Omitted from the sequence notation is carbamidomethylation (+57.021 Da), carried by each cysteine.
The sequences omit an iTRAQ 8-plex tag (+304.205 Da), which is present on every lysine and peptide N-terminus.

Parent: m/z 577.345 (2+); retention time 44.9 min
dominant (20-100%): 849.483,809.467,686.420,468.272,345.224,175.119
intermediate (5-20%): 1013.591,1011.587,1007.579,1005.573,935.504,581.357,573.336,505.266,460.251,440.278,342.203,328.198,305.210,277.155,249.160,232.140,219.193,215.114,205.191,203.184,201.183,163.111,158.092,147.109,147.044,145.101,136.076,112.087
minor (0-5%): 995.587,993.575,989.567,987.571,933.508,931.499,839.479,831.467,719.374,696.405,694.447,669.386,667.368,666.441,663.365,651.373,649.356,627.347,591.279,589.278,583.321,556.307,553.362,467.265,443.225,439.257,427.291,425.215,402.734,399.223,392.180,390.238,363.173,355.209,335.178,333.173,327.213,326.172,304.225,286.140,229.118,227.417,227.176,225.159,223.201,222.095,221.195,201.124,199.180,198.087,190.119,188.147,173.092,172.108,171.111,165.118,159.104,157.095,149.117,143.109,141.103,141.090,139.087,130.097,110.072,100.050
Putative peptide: YLLDIGR (prob. 65%); or YLIDLGR (prob. 35%)
Observed mass: 1152.675 Da
Fragment assignments (best match):
y1	175.119
y2	232.140
y3	345.224
y4	460.251
y5	573.336
y6	686.420
b1	468.272
b2	581.357
b3	694.447
b4	809.467
y1-NH3	158.092
y2-NH3	215.114
y3-H2O	327.213
y3-NH3	328.198
y4-NH3	443.225
y5-NH3	556.307
y6-NH3	669.386
a1	440.278
a2	553.362
a3	666.441
int(IG)	171.111
int(LL-CO)	199.180
int(LD-CO)	201.124
int(LL)	227.176
int(LD)	229.118
int(DIG)	286.140
int(LLD)	342.203
int(LDIG)	399.223
imm. R-NH3	112.087
imm. Y	136.076

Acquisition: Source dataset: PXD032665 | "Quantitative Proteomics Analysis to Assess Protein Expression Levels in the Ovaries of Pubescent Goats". This sample is of Capra hircus origin. Recorded for this sample: strain: Anhui white goat; material: ovary; itraq mix: prepubertal and pubertal ovaries. For digestion, trypsin was used. Acquisition instrument: Q Exactive HF.